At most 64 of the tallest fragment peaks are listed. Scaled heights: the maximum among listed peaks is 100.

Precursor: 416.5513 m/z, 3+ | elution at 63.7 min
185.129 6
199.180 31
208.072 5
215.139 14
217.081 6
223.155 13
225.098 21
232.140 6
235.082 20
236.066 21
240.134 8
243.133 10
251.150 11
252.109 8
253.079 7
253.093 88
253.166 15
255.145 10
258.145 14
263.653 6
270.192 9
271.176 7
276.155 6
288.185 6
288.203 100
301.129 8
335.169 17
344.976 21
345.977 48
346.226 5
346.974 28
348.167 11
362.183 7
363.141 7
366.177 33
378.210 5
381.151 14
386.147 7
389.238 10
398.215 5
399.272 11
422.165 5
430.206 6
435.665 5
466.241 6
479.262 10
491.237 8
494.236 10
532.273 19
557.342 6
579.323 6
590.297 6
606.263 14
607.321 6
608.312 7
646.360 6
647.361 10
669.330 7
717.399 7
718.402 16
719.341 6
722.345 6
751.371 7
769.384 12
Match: DHLIENHIEK, 99%
Theoretical neutral mass: 1246.6306 Da | Precursor mass error: +1.2 ppm | Intensity explained: 34% | From protein: Glycine--tRNA ligase (glyQS, Q8KAB1) | Location: 96-105 | Protein's organism: Chlorobaculum tepidum | Neutral mass: 1246.632 Da | Residues whose order the peaks leave open: E5-N6, E9-K10
Peak labels: a(2) (225.10); b(2)-H2O (235.08); b(4)++ (240.13); b(2) (253.09); y(2)-H2O (258.15); y(4)++ (263.65); y(2) (276.16); b(3)-H2O (348.17); int(ENH-H2O) (363.14); b(3) (366.18); y(9)+++ (378.21); int(ENH) (381.15); y(3) (389.24); b(7)++ (430.21); b(4) (479.26); int(IENH) (494.24); b(5)-H2O (590.30); b(6) (722.35); y(6)-H2O (751.37); y(6) (769.38)

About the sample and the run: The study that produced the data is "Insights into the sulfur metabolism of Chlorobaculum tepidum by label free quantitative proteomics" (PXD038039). The sample is from Chlorobaculum tepidum TLS. Label-free proteomics of the green sulfur bacterium Chlorobaculum tepidum at different metabolic states: sulfur production (10 h), start (20 h) and end (40 h) of sulfur consumption after incubation. Whole cell lysates and purified extracellular sulfur globules were analysed. Conditions of this sample: material: whole cell lysate; time: 20 hours post incubation. Peptides were generated by digestion with trypsin. Peptides were fragmented with HCD.